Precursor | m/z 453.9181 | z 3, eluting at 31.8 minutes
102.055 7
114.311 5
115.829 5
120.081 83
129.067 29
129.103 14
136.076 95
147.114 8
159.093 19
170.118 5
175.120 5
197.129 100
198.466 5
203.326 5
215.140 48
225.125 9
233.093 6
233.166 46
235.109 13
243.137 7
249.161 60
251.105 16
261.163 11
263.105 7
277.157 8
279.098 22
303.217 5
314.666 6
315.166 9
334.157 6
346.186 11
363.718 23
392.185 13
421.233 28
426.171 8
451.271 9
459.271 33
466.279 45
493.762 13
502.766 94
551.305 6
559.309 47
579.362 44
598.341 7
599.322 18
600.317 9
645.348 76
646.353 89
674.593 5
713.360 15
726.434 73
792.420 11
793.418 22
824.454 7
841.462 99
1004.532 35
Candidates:
- EILYDFLYRK (confidence 0.99)
Elemental formula: C66H98N14O17
Calculated monoisotopic mass: 1358.7234 Da
Precursor mass error: +6.6 ppm
Bond coverage: 8 of 9
From protein: Uroporphyrinogen decarboxylase (URO-D) (DEACI_2562, A0A8S0X5Z3)
Location: 147-156
Order not shown by the fragments: E1-I2
Peak assignments: {"841.46": "y(6)", "136.08": "Y immonium", "502.77": "y(7)^2+", "120.08": "F immonium", "726.43": "y(5)", "249.16": "LY-CO internal", "215.14": "a(2)", "559.31": "y(8)^2+", "466.28": "y(3)", "579.36": "y(4)", "1004.53": "y(7)", "421.23": "y(6)^2+", "363.72": "y(5)^2+", "279.10": "YD internal", "251.11": "YD-CO internal", "129.10": "y(1)-H2O", "392.19": "LYD internal", "235.11": "DF-CO internal", "493.76": "y(7)-H2O^2+", "225.13": "b(2)-H2O", "277.16": "LY internal", "147.11": "y(1)", "426.17": "YDF internal", "263.11": "DF internal", "243.14": "b(2)", "102.06": "a(1)", "303.22": "y(2)"}
Apparently also in the isolation window: LFWLNGR (2+), giving y(1) 175.12, b(2) 261.16, y(3) 346.19, y(4) 459.27, y(5) 645.35, y(6) 792.42

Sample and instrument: Taxonomy: Acididesulfobacillus acetoxydans. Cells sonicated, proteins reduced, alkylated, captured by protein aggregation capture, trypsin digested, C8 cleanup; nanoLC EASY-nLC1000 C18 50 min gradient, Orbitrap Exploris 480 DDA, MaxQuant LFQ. Experimental condition: strain: DSM 29876; material: cells; medium: anoxic basal medium with glycerol and yeast extract; time: mid-exponential phase; treatment: nitrate as electron acceptor (20 mM nitrate). Proteolysis was carried out with trypsin. MS instrument: Orbitrap Exploris 480 | fragmentation: HCD.